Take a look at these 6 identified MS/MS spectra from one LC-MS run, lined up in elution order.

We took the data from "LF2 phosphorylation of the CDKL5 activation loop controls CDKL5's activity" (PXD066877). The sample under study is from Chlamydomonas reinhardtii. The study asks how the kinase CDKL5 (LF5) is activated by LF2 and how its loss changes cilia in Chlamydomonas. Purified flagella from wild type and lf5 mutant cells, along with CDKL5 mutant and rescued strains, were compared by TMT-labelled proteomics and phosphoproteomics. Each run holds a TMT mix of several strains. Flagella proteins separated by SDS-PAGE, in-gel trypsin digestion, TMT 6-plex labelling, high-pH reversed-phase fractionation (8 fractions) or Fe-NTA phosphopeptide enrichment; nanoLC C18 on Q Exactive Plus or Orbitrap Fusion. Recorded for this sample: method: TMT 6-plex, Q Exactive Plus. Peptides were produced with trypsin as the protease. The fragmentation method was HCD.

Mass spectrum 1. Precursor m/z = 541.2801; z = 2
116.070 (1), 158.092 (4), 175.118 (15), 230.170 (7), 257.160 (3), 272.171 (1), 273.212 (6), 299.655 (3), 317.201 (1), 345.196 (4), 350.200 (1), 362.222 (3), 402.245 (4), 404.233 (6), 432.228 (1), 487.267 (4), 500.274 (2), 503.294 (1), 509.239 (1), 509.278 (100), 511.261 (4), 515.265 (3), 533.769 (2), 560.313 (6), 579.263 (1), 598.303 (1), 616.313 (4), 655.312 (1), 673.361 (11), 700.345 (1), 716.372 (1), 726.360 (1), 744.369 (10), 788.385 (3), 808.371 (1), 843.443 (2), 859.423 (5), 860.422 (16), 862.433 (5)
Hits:
1. (tmt)-DSM(ox)TQVR (confident)
Mass error: +1.8 ppm
Backbone bonds with an ion: 6 of 6
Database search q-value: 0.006
Marked peaks:
116.070 1 ?
158.092 4 y_1-NH3
175.118 15 y_1
230.170 7 whole tag
257.160 3 y_2-NH3
272.171 1 ?
273.212 6 ?
299.655 3 ?
317.201 1 a_1
345.196 4 b_1
350.200 1 ?
362.222 3 ?
402.245 4 y_3
404.233 6 a_2
432.228 1 b_2
487.267 4 ?
500.274 2 ?
503.294 1 y_4
509.239 1 ?
509.278 100 prec-CH4SO 2+
511.261 4 ?
515.265 3 b_3-CH4SO
533.769 2 ?
560.313 6 ?
579.263 1 b_3
598.303 1 ?
616.313 4 b_4-CH4SO
655.312 1 ?
673.361 11 y_6-CH4SO
700.345 1 ?
716.372 1 ?
726.360 1 ?
744.369 10 b_5-CH4SO
788.385 3 ?
808.371 1 b_5
843.443 2 b_6-CH4SO
859.423 5 ?
860.422 16 ?
862.433 5 ?

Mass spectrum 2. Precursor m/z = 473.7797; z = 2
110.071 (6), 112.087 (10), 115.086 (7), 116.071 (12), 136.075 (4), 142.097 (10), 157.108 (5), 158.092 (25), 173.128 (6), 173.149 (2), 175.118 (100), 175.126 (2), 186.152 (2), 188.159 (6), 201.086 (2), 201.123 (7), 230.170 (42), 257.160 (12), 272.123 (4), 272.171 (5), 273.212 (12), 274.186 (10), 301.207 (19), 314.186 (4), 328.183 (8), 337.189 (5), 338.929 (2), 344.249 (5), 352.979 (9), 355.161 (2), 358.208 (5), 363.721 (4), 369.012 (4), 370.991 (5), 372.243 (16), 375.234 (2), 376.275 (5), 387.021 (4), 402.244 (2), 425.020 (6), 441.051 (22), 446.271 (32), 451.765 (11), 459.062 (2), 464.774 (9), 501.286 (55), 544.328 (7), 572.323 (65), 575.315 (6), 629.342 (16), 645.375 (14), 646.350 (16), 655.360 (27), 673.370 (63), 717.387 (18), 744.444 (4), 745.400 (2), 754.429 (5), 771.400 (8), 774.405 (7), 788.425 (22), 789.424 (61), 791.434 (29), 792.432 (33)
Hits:
1. (tmt)-AAEATVR (confident)
Mass error: +0.2 ppm
Backbone bonds with an ion: 6 of 6
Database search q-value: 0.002
Marked peaks:
110.071 6 ?
112.087 10 immonium R-NH3
115.086 7 ?
116.071 12 ?
136.075 4 ?
142.097 10 ?
157.108 5 y_1-H2O
158.092 25 y_1-NH3
173.128 6 TV-CO internal
173.149 2 ?
175.118 100 y_1
175.126 2 ?
186.152 2 ?
188.159 6 ?
201.086 2 AE internal
201.123 7 TV internal
230.170 42 whole tag
257.160 12 y_2-NH3
272.123 4 AEA internal
272.171 5 ?
273.212 12 a_1
274.186 10 y_2
301.207 19 b_1
314.186 4 ?
328.183 8 ?
337.189 5 ?
338.929 2 ?
344.249 5 a_2
352.979 9 ?
355.161 2 ?
358.208 5 y_3-NH3
363.721 4 ?
369.012 4 ?
370.991 5 ?
372.243 16 b_2
375.234 2 y_3
376.275 5 ?
387.021 4 ?
402.244 2 ?
425.020 6 ?
441.051 22 ?
446.271 32 y_4
451.765 11 ?
459.062 2 ?
464.774 9 prec-H2O 2+
501.286 55 b_3
544.328 7 a_4
572.323 65 b_4
575.315 6 y_5
629.342 16 ?
645.375 14 a_5
646.350 16 y_6
655.360 27 b_5-H2O
673.370 63 b_5
717.387 18 ?
744.444 4 ?
745.400 2 ?
754.429 5 b_6-H2O
771.400 8 ?
774.405 7 ?
788.425 22 ?
789.424 61 ?
791.434 29 ?
792.432 33 ?

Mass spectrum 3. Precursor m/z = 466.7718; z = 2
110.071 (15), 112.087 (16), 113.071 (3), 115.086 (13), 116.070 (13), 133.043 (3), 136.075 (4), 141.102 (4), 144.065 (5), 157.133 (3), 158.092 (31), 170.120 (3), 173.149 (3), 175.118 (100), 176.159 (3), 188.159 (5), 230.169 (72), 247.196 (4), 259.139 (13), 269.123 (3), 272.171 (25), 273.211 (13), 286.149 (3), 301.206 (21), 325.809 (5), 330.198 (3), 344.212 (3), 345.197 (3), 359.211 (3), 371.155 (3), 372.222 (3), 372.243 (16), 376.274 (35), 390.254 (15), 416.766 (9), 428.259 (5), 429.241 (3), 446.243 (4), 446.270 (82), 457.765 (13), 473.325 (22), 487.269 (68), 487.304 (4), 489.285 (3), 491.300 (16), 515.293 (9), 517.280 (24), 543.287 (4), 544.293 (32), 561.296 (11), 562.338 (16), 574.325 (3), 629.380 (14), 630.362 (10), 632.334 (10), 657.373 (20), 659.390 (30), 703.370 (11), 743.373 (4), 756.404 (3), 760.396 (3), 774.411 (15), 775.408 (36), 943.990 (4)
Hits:
1. (tmt)-AADGLTR (confident)
Mass error: +0.1 ppm
Backbone bonds with an ion: 6 of 6
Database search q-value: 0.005
Marked peaks:
110.071 15 ?
112.087 16 immonium R-NH3
113.071 3 ?
115.086 13 ?
116.070 13 ?
133.043 3 ?
136.075 4 ?
141.102 4 ?
144.065 5 ?
157.133 3 ?
158.092 31 y_1-NH3
170.120 3 ?
173.149 3 ?
175.118 100 y_1
176.159 3 ?
188.159 5 ?
230.169 72 whole tag
247.196 4 ?
259.139 13 y_2-NH3
269.123 3 ?
272.171 25 ?
273.211 13 a_1
286.149 3 ?
301.206 21 b_1
325.809 5 ?
330.198 3 ?
344.212 3 ?
345.197 3 ?
359.211 3 ?
371.155 3 ?
372.222 3 y_3-NH3
372.243 16 b_2
376.274 35 ?
390.254 15 ?
416.766 9 ?
428.259 5 y_4-H2O
429.241 3 y_4-NH3
446.243 4 ?
446.270 82 y_4
457.765 13 prec-H2O 2+
473.325 22 ?
487.269 68 b_3
487.304 4 ?
489.285 3 ?
491.300 16 ?
515.293 9 ?
517.280 24 ?
543.287 4 y_5-H2O
544.293 32 b_4
561.296 11 y_5
562.338 16 ?
574.325 3 ?
629.380 14 a_5
630.362 10 ?
632.334 10 y_6
657.373 20 b_5
659.390 30 ?
703.370 11 ?
743.373 4 ?
756.404 3 ?
760.396 3 ?
774.411 15 ?
775.408 36 ?
943.990 4 ?

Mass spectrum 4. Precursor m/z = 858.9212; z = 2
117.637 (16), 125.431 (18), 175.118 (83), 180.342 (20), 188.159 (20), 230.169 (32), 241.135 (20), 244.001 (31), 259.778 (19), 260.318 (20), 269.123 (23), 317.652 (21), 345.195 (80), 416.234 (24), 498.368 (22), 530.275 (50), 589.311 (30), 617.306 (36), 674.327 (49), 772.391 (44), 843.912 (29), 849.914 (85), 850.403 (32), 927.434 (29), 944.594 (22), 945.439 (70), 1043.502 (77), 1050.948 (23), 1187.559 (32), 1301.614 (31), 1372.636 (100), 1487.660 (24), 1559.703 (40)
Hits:
1. (tmt)-DANSGPSSPGGSAVER (probable)
Mass error: +0.1 ppm
Backbone bonds with an ion: 7 of 15
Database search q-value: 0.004
Marked peaks:
117.637 16 ?
125.431 18 ?
175.118 83 y_1
180.342 20 ?
188.159 20 ?
230.169 32 whole tag
241.135 20 ?
244.001 31 ?
259.778 19 ?
260.318 20 ?
269.123 23 ?
317.652 21 ?
345.195 80 b_1
416.234 24 b_2
498.368 22 ?
530.275 50 b_3
589.311 30 a_4
617.306 36 b_4
674.327 49 b_5
772.391 44 y_8
843.912 29 ?
849.914 85 prec-H2O 2+
850.403 32 prec-NH3 2+
927.434 29 b_8-H2O
944.594 22 ?
945.439 70 b_8
1043.502 77 y_11
1050.948 23 ?
1187.559 32 y_13
1301.614 31 ?
1372.636 100 y_15
1487.660 24 ?
1559.703 40 ?

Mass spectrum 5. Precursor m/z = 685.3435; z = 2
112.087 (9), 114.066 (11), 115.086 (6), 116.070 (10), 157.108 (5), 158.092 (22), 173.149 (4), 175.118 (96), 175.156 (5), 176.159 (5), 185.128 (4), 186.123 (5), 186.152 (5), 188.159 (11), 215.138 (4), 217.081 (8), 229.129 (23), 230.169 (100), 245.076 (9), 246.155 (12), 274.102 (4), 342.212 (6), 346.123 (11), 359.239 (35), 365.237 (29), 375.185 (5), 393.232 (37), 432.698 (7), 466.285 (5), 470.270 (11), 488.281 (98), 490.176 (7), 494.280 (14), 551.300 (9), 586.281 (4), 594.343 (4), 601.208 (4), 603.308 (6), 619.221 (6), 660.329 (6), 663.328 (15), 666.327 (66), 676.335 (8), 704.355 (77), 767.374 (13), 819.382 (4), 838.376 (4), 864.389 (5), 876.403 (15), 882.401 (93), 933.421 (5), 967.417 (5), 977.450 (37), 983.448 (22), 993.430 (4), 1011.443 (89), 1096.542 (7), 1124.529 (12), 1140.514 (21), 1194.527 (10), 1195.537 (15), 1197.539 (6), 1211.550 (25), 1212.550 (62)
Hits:
1. (tmt)-YTGDTDEIAR (confident)
Mass error: +0.0 ppm
Backbone bonds with an ion: 9 of 9
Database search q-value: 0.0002
Marked peaks:
112.087 9 immonium R-NH3
114.066 11 ?
115.086 6 ?
116.070 10 ?
157.108 5 y_1-H2O
158.092 22 y_1-NH3
173.149 4 ?
175.118 96 y_1
175.156 5 ?
176.159 5 ?
185.128 4 IA internal
186.123 5 ?
186.152 5 ?
188.159 11 ?
215.138 4 ?
217.081 8 DT internal
229.129 23 y_2-NH3
230.169 100 whole tag
245.076 9 DE internal
246.155 12 y_2
274.102 4 TGD internal
342.212 6 y_3-NH3
346.123 11 TDE internal
359.239 35 y_3
365.237 29 a_1
375.185 5 ?
393.232 37 b_1
432.698 7 ?
466.285 5 a_2
470.270 11 y_4-H2O
488.281 98 y_4
490.176 7 ?
494.280 14 b_2
551.300 9 b_3
586.281 4 y_5-NH3
594.343 4 ?
601.208 4 ?
603.308 6 y_5
619.221 6 ?
660.329 6 ?
663.328 15 ?
666.327 66 b_4
676.335 8 prec-H2O 2+
704.355 77 y_6
767.374 13 b_5
819.382 4 y_7
838.376 4 ?
864.389 5 b_6-H2O
876.403 15 y_8
882.401 93 b_6
933.421 5 ?
967.417 5 ?
977.450 37 y_9
983.448 22 a_7
993.430 4 b_7-H2O
1011.443 89 b_7
1096.542 7 ?
1124.529 12 b_8
1140.514 21 ?
1194.527 10 ?
1195.537 15 ?
1197.539 6 ?
1211.550 25 ?
1212.550 62 ?

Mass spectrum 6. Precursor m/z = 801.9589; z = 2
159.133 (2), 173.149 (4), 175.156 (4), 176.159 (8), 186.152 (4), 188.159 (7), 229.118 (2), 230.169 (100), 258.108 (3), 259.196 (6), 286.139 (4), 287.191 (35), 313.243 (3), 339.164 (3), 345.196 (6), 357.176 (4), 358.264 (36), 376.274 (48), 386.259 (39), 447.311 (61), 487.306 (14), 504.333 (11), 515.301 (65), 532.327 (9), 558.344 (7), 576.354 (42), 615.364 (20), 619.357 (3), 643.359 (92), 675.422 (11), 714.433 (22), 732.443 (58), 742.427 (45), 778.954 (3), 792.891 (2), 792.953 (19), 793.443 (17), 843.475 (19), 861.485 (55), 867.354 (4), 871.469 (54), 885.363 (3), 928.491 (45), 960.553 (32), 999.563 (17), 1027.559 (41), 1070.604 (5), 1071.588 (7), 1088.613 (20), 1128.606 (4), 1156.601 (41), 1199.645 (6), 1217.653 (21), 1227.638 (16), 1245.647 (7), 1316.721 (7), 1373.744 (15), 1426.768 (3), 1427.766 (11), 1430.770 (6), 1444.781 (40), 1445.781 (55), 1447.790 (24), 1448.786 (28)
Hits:
1. (tmt)-GVEQVEGVEAK(tmt) (confident)
Mass error: +0.1 ppm
Backbone bonds with an ion: 10 of 10
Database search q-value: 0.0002
Marked peaks:
159.133 2 ?
173.149 4 ?
175.156 4 ?
176.159 8 ?
186.152 4 ?
188.159 7 ?
229.118 2 VE internal
230.169 100 whole tag
258.108 3 EQ internal
259.196 6 a_1
286.139 4 VEG internal
287.191 35 b_1
313.243 3 ?
339.164 3 VEQ-H2O internal
345.196 6 ?
357.176 4 VEQ internal
358.264 36 a_2
376.274 48 y_1
386.259 39 b_2
447.311 61 y_2
487.306 14 a_3
504.333 11 ?
515.301 65 b_3
532.327 9 ?
558.344 7 y_3-H2O
576.354 42 y_3
615.364 20 a_4
619.357 3 ?
643.359 92 b_4
675.422 11 y_4
714.433 22 y_5-H2O
732.443 58 y_5
742.427 45 b_5
778.954 3 ?
792.891 2 ?
792.953 19 prec-H2O 2+
793.443 17 prec-NH3 2+
843.475 19 y_6-H2O
861.485 55 y_6
867.354 4 ?
871.469 54 b_6
885.363 3 ?
928.491 45 b_7
960.553 32 y_7
999.563 17 a_8
1027.559 41 b_8
1070.604 5 y_8-H2O
1071.588 7 y_8-NH3
1088.613 20 y_8
1128.606 4 a_9
1156.601 41 b_9
1199.645 6 y_9-H2O
1217.653 21 y_9
1227.638 16 b_10
1245.647 7 ?
1316.721 7 y_10
1373.744 15 ?
1426.768 3 ?
1427.766 11 ?
1430.770 6 ?
1444.781 40 ?
1445.781 55 ?
1447.790 24 ?
1448.786 28 ?